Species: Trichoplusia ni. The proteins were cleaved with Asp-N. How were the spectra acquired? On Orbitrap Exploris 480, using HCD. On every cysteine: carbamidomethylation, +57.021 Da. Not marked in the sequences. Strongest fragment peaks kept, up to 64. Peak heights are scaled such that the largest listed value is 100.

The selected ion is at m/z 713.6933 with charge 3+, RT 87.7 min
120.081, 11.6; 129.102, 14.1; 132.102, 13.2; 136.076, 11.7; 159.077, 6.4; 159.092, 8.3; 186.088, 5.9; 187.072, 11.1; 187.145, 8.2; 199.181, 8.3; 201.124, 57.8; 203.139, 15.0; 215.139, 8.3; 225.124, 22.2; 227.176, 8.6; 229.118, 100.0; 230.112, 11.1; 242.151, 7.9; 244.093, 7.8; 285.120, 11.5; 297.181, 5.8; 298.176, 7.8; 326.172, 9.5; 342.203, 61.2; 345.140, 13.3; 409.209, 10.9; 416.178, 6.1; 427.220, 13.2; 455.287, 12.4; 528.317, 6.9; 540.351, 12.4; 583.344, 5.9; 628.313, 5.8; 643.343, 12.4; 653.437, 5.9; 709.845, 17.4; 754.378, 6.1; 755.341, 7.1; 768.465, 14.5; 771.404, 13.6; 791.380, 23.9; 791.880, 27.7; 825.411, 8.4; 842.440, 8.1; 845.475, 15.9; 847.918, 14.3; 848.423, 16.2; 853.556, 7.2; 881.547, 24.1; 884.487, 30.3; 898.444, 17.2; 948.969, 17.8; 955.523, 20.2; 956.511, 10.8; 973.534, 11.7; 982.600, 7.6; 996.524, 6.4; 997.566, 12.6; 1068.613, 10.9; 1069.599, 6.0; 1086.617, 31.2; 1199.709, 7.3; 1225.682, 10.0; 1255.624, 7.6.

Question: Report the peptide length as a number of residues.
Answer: 17 residues.

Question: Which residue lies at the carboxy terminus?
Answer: It is glutamate (E).

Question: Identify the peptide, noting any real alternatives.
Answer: (ac)-SITTLYYMQLKRENAHE (99%)

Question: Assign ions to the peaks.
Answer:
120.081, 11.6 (n/a); 129.102, 14.1 (n/a); 132.102, 13.2 (n/a); 136.076, 11.7 (imm. Y); 159.077, 6.4 (n/a); 159.092, 8.3 (n/a); 186.088, 5.9 (n/a); 187.072, 11.1 (n/a); 187.145, 8.2 (n/a); 199.181, 8.3 (n/a); 201.124, 57.8 (n/a); 203.139, 15.0 (n/a); 215.139, 8.3 (a2); 225.124, 22.2 (b2-H2O); 227.176, 8.6 (n/a); 229.118, 100.0 (n/a); 230.112, 11.1 (n/a); 242.151, 7.9 (n/a); 244.093, 7.8 (n/a); 285.120, 11.5 (y2); 297.181, 5.8 (n/a); 298.176, 7.8 (n/a); 326.172, 9.5 (b3-H2O); 342.203, 61.2 (n/a); 345.140, 13.3 (n/a); 409.209, 10.9 (n/a); 416.178, 6.1 (n/a); 427.220, 13.2 (b4-H2O); 455.287, 12.4 (n/a); 528.317, 6.9 (n/a); 540.351, 12.4 (n/a); 583.344, 5.9 (n/a); 628.313, 5.8 (y10²⁺); 643.343, 12.4 (n/a); 653.437, 5.9 (n/a); 709.845, 17.4 (y11²⁺); 754.378, 6.1 (n/a); 755.341, 7.1 (y6); 768.465, 14.5 (n/a); 771.404, 13.6 (n/a); 791.380, 23.9 (y12²⁺); 791.880, 27.7 (y12²⁺ M+1); 825.411, 8.4 (n/a); 842.440, 8.1 (n/a); 845.475, 15.9 (n/a); 847.918, 14.3 (y13²⁺); 848.423, 16.2 (y13²⁺ M+1); 853.556, 7.2 (n/a); 881.547, 24.1 (n/a); 884.487, 30.3 (n/a); 898.444, 17.2 (y14²⁺); 948.969, 17.8 (y15²⁺); 955.523, 20.2 (n/a); 956.511, 10.8 (n/a); 973.534, 11.7 (n/a); 982.600, 7.6 (n/a); 996.524, 6.4 (y8); 997.566, 12.6 (n/a); 1068.613, 10.9 (n/a); 1069.599, 6.0 (n/a); 1086.617, 31.2 (n/a); 1199.709, 7.3 (n/a); 1225.682, 10.0 (n/a); 1255.624, 7.6 (y10).

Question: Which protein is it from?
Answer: WD repeat-containing protein 61 isoform X1 (LOC113503531, A0A7E5WMJ8), residues 2 to 18.

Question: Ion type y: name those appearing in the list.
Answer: y2, y6, y8, y10, y11, y12, y13, y14 and y15.

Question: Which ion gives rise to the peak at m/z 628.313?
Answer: The peak at m/z 628.313 is the ion y10²⁺, which here means the last 10 residues (MQLKRENAHE), charge 2+.

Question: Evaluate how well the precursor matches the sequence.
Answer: m/z calculated: 713.6895. Resulting error: +5.3 ppm.